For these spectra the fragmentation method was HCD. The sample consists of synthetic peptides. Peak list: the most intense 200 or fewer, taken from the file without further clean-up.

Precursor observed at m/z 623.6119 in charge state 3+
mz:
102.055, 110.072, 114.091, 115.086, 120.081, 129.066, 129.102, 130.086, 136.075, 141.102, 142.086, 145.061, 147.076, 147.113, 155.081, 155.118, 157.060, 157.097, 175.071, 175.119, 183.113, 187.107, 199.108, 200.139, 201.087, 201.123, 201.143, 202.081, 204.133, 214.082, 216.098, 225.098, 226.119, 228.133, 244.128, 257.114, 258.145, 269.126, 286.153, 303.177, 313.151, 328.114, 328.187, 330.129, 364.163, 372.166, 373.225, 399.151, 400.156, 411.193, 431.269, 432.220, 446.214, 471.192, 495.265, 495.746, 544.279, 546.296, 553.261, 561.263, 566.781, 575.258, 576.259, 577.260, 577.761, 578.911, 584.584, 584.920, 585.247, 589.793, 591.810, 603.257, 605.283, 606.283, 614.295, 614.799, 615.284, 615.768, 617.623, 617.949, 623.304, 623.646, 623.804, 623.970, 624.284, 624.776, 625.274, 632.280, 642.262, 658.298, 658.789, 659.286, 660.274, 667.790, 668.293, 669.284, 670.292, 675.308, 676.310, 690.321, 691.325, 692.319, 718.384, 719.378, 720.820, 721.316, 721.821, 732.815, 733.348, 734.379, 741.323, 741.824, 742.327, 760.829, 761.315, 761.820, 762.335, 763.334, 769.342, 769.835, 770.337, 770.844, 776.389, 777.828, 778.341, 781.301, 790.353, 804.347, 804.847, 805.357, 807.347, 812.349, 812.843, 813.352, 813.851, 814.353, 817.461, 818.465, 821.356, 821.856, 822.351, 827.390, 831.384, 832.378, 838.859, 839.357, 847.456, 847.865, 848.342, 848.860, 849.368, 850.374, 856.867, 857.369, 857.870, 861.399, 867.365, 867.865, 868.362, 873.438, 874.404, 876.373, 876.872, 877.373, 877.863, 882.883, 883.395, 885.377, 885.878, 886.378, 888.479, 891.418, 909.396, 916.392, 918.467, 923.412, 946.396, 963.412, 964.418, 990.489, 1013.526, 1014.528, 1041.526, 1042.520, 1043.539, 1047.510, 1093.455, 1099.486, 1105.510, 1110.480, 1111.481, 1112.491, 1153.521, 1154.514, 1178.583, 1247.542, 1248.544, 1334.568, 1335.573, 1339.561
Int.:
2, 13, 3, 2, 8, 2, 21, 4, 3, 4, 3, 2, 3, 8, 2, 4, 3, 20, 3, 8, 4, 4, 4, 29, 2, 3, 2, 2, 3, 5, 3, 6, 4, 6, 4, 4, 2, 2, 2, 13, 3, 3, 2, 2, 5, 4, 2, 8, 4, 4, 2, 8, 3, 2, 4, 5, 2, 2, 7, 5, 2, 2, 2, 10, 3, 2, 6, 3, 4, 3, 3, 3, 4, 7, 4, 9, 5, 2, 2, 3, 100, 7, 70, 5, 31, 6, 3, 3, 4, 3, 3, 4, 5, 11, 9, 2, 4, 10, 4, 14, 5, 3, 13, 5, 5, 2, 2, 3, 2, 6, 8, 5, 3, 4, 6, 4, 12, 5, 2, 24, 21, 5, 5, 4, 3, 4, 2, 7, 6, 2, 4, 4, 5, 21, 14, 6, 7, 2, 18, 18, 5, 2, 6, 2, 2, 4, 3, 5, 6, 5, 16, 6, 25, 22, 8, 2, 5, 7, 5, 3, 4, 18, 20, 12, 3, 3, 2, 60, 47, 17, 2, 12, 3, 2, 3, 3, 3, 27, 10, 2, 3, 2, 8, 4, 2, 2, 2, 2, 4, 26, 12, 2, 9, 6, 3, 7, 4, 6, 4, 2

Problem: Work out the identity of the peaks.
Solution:
| m/z | ion |
|---|---|
| 175.12 | y(1) |
| 303.18 | y(2) |
| 432.22 | y(3) |
| 561.26 | y(4) |
| 675.31 | y(5) |
| 762.34 | y(6) |
| 849.37 | y(7) |
| 963.41 | y(8) |
| 1110.48 | y(9) |
| 1247.54 | y(10) |
| 1334.57 | y(11) |
| 667.79 | y(11)(2+) |
| 741.32 | y(12)(2+) |
| 769.84 | y(13)(2+) |
| 813.35 | y(14)(2+) |
| 856.87 | y(15)(2+) |
| 885.38 | y(16)(2+) |
| 157.10 | b(2) |
| 244.13 | b(3) |
| 286.15 | y(2)-NH3 |
| 1093.46 | y(9)-NH3 |
| 658.79 | y(11)-H2O(2+) |
| 732.82 | y(12)-NH3(2+) |
| 760.83 | y(13)-H2O(2+) |
| 761.32 | y(13)-NH3(2+) |
| 804.35 | y(14)-H2O(2+) |
| 876.37 | y(16)-H2O(2+) |
| 226.12 | b(3)-H2O |
| 313.15 | b(4)-H2O |
| 129.10 | a(2) |
| 145.06 | GS internal |
| 147.08 | SS-CO internal |
| 157.06 | SS-H2O internal |
| 175.07 | SS internal |
| 202.08 | NS internal |
| 225.10 | SH internal |
| 372.17 | FSH internal |
| 102.06 | E immonium |
| 110.07 | H immonium |
| 120.08 | F immonium |
| 659.29 | y(11)-H2O(2+) 13C |
| 668.29 | y(11)(2+) 13C |
| 676.31 | y(5) 13C |
| 741.82 | y(12)(2+) 13C |
| 742.33 | y(12)(2+) 13C2 |
| 761.82 | y(13)-NH3(2+) 13C |
| 763.33 | y(6) 13C |
| 770.34 | y(13)(2+) 13C |
| 770.84 | y(13)(2+) 13C2 |
| 804.85 | y(14)-H2O(2+) 13C |
| 813.85 | y(14)(2+) 13C |
| 814.35 | y(14)(2+) 13C2 |
| 850.37 | y(7) 13C |
| 857.37 | y(15)(2+) 13C |
| 857.87 | y(15)(2+) 13C2 |
| 876.87 | y(16)-H2O(2+) 13C |
| 877.37 | y(16)-H2O(2+) 13C2 |
| 885.88 | y(16)(2+) 13C |
| 886.38 | y(16)(2+) 13C2 |
| 964.42 | y(8) 13C |
| 1111.48 | y(9) 13C |
| 1112.49 | y(9) 13C2 |
| 1248.54 | y(10) 13C |
| 1335.57 | y(11) 13C |

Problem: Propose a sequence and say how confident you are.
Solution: VGSSGFSHFNSSNEEQR
Chance of being right: 99%

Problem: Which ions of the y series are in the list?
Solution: y1, y2, y3, y4, y5, y6, y7, y8, y9, y10, y11, y12, y13, y14, y15 and y16.

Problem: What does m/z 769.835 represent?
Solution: m/z 769.835, ion y(13)(2+), the last 13 residues (GFSHFNSSNEEQR), charge 2+.

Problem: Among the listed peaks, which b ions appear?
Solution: b2 and b3.

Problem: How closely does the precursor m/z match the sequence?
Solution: The computed m/z is 623.6101; the error is therefore +2.9 ppm.